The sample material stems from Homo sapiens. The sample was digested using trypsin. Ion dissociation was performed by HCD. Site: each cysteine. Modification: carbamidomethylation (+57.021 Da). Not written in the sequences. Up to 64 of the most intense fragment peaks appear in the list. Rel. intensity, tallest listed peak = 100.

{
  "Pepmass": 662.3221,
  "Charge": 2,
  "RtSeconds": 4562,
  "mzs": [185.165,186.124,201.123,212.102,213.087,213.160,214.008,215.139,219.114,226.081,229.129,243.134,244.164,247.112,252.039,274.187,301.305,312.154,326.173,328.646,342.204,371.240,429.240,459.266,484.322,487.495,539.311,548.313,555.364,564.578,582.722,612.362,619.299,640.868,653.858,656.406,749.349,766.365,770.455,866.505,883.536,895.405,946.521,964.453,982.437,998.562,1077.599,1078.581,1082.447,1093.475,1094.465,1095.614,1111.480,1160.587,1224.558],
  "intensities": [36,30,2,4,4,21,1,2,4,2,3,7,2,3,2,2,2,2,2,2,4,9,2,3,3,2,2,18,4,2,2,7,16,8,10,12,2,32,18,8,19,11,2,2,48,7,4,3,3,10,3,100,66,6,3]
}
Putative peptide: VLQ(+0.98)SEFCNAVR
Posterior probability: 99%
Lower-ranked matches: n/a
Modified residues: deamidation on Q3 | Molecular formula: C56H90N16O19S | Theoretical neutral mass: 1322.6289 Da | Precursor error: +0.6 ppm | Share of listed intensity explained: 46% | Protein: Protein lin-7 homolog C (LIN7C, Q9NUP9) | Measured neutral mass: 1322.630 Da
Peak labels: 185.165 (a2) | 213.160 (b2) | 215.139 (internal LQ(+0.98)-CO) | 243.134 (internal LQ(+0.98)) | 274.187 (y2) | 342.204 (b3) | 429.240 (b4) | 459.266 (y4) | 619.299 (y5) | 749.349 (y6-NH3) | 766.365 (y6) | 895.405 (y7) | 982.437 (y8) | 1093.475 (y9-H2O) | 1094.465 (y9-NH3) | 1111.480 (y9) | 1224.558 (y10)